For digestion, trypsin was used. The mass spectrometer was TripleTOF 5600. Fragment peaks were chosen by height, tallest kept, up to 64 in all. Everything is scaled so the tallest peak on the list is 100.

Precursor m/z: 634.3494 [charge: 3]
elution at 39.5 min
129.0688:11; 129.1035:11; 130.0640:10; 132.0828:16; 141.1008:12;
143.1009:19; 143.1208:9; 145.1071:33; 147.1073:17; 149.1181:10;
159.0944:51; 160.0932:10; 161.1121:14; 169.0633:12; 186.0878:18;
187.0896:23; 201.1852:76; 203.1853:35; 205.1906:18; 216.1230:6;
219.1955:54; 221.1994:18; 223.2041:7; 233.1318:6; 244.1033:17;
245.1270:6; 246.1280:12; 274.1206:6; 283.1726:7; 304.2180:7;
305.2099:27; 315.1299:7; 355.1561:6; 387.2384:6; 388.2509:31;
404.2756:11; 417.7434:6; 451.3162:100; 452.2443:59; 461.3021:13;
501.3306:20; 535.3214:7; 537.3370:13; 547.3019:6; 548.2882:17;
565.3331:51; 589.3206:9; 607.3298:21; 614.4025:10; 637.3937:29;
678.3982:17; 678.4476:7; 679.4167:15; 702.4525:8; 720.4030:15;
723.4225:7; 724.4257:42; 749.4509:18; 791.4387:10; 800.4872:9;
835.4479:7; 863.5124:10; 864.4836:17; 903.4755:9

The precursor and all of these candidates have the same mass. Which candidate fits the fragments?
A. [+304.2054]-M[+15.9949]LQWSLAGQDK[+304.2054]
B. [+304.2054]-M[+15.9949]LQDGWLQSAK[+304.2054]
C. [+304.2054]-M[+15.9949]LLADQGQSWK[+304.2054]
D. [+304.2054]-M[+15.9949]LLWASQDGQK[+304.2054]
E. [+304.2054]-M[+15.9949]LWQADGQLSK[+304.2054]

Answer: C ([+304.2054]-M[+15.9949]LLADQGQSWK[+304.2054]). Match counts for b and y ions: 3 for A, 3 for B, 7 for C, 4 for D and 3 for E.

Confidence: 0.99
Assigned peaks:
  305.2099 whole tag
  315.1299 internal ADQ
  417.7434 y4-H2O++
  451.3162 y1
  452.2443 b1
  501.3306 b2-CH4SO
  537.3370 a2
  565.3331 b2
  637.3937 y2
  724.4257 y3
  749.4509 b4
  864.4836 b5